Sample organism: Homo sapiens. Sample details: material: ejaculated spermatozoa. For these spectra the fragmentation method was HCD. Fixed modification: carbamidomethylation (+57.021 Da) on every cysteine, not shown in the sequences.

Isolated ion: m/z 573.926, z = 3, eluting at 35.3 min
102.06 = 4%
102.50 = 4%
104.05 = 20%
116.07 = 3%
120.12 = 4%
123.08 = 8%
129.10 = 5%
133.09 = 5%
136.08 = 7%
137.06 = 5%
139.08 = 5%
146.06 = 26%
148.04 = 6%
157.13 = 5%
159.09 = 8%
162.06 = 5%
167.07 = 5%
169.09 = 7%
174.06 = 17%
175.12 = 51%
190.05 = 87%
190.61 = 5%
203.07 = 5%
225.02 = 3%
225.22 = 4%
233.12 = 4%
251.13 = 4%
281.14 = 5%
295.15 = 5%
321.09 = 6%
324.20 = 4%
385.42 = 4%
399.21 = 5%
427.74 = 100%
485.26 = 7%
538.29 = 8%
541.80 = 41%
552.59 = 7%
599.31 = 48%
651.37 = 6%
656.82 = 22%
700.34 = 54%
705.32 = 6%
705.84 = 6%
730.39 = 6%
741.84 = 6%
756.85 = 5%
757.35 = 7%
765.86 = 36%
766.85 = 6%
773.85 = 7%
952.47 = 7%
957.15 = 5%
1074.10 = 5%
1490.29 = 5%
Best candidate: [Acetyl]-M[Oxidation]MSDDIDWLRSHR [0.80]; else [Acetyl]-MM[Oxidation]SDDIDWLRSHR [0.15]
Localization is not certain.
Protein match: A-kinase anchor protein 4 (AKAP4, Q5JQC9) | Residues: 9-21
Fragment ions for the first candidate: y1 175.12; y3 399.21; y6^2 427.74; y7^2 485.26; y8^2 541.80; y9^2 599.31; y10^2 656.82; y11^2 700.34; y12^2 765.86; b1 190.05; b2 321.09; y2-NH3 295.15; y4-NH3 538.29; y5-NH3 651.37; y7-NH3 952.47; y12-H2O^2 756.85; y12-NH3^2 757.35; a1 162.06; p-CH4SO^3 552.59; int SD 203.07; Imm-M 104.05; Imm-W 159.09